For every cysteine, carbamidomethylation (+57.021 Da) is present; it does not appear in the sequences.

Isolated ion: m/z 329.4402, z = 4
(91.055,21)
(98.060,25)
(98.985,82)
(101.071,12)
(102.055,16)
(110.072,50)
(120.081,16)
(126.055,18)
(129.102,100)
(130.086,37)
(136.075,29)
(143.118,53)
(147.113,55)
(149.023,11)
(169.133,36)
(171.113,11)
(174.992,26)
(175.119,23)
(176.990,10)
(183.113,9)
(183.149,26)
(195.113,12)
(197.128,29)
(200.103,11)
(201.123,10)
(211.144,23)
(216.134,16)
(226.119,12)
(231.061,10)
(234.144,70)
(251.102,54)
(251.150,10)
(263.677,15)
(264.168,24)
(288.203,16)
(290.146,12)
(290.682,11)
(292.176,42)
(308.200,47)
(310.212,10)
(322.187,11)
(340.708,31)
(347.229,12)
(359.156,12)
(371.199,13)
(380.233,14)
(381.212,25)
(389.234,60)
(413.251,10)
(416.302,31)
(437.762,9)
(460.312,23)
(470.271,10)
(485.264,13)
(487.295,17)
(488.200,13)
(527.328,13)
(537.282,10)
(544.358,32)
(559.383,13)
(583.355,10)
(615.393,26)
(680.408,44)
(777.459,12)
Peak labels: {"147.113": "y1 +K", "544.358": "y4 +QLR", "615.393": "y5 +A", "308.200": "y5^2", "537.282": "y9^2", "129.102": "y1-18", "130.086": "y1-17", "527.328": "y4-17", "264.168": "y4-17^2", "413.251": "y7-18^2", "101.071": "Q immonium", "102.055": "E immonium"}
Best match: LKDDEVAQLRK
P(correct): 99%
Monoisotopic mass: 1313.7303 Da; Error: +1.0 ppm; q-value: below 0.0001; From protein: L-lactate dehydrogenase B chain (Ldhb, P16125); Residues: 309-319
Another precursor seems to contribute: IPPPLVHSK, 3+, precursor 329.87. Ions: b2 211.144, y2 234.144, y4 470.271, y5 583.355, y6 680.408, y7 777.459

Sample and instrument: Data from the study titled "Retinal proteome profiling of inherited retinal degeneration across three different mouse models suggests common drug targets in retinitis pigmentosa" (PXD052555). Sample: Mus musculus. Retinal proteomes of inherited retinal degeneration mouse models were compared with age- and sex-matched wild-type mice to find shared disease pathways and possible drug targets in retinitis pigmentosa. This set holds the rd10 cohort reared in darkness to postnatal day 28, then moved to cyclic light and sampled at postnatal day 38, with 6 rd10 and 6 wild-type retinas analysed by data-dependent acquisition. Recorded for this sample: material: retina; genotype: wild type; health: healthy; time: postnatal day 38; setting: dark rearing to postnatal day 28, then cyclic light rearing for 9 days; sex: female. Protein digestion was performed with trypsin. Peptides were fragmented with HCD and the spectra were recorded on Q Exactive.